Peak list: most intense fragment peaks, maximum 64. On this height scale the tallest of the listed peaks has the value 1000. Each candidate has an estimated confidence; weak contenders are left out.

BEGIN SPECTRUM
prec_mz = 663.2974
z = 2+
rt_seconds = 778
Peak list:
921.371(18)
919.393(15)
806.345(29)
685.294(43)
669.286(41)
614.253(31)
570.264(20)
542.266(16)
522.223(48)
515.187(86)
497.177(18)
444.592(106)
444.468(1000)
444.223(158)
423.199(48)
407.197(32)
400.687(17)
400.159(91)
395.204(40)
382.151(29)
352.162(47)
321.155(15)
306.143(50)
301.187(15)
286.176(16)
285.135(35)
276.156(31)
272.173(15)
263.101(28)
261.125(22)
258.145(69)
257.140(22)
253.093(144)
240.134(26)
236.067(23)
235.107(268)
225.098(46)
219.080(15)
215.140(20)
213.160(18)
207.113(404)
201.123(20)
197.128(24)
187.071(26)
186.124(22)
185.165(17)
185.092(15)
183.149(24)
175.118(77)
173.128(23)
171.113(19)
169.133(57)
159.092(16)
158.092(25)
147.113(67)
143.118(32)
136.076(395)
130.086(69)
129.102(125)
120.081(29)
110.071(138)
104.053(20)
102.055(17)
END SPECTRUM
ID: AYAVDHFDMEK
Estimated confidence: 0.99
Monoisotopic mass: 1324.5758 Da; Explained intensity: 48%; Backbone bonds with an ion: 9 of 10; Measured neutral mass: 1324.580 Da; Specificity: one end was not made by the enzyme
Interpreted peaks: 102.055 is imm. E, 104.053 is imm. M, 110.071 is imm. H, 120.081 is imm. F, 129.102 is y1-H2O, 130.086 is y1-NH3, 136.076 is imm. Y, 147.113 is y1, 207.113 is a2, 235.107 is b2, 258.145 is y2-H2O, 276.156 is y2, 306.143 is b3, 352.162 is internal VDH, 400.159 is internal DHF, 407.197 is y3, 423.199 is internal AVDH, 515.187 is internal DHFD, 522.223 is y4, 669.286 is y5, 806.345 is y6, 919.393 is b8, 921.371 is y7

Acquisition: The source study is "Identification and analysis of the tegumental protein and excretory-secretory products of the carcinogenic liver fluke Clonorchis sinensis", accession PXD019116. Organisms in this study: Rattus norvegicus and Clonorchis sinensis. Experimental condition: time: adult stage. Proteolytic enzyme: trypsin. The data come from LTQ Orbitrap Elite.